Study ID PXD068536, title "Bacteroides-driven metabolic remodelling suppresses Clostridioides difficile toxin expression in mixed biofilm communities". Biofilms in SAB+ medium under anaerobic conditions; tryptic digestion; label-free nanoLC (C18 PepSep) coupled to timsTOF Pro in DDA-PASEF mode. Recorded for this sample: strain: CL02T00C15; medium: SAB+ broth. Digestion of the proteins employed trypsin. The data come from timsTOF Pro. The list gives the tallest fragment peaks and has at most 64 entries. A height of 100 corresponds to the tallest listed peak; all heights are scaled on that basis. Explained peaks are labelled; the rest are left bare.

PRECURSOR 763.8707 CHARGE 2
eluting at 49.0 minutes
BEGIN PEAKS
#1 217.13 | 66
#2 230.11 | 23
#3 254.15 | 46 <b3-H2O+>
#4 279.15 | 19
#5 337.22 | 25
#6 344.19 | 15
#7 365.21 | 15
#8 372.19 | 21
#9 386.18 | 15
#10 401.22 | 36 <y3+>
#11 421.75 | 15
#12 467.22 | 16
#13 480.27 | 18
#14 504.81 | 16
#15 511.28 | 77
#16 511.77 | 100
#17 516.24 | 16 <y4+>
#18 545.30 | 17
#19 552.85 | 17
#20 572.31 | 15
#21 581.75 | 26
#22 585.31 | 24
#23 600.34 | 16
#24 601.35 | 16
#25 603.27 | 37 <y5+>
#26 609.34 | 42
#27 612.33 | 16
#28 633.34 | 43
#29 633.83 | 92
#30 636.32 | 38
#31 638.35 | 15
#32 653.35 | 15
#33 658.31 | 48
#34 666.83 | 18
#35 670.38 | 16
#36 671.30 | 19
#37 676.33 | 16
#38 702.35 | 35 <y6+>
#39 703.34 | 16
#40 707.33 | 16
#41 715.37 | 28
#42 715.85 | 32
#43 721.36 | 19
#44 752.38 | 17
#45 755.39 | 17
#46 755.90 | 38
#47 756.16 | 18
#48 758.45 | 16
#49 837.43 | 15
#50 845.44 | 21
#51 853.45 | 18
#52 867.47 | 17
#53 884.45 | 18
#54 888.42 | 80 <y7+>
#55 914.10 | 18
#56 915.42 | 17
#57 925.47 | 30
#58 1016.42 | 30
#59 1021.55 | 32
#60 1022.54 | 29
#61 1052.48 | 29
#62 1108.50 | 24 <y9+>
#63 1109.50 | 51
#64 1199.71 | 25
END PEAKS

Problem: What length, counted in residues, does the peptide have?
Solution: 13 amino acid residues.

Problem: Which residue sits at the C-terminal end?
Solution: Arginine, R.

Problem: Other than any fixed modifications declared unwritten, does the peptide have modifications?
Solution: No reportable modification.

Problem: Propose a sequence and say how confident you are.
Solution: ATVFGYWVSDPER
Assignment confidence: firm

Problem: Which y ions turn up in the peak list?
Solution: y3, y4, y5, y6, y7 and y9.

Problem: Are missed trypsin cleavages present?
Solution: Missed cleavages: none.

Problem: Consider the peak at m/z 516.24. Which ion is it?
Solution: mz=516.24; ion=y4+; description=the last 4 residues (DPER), charge 1+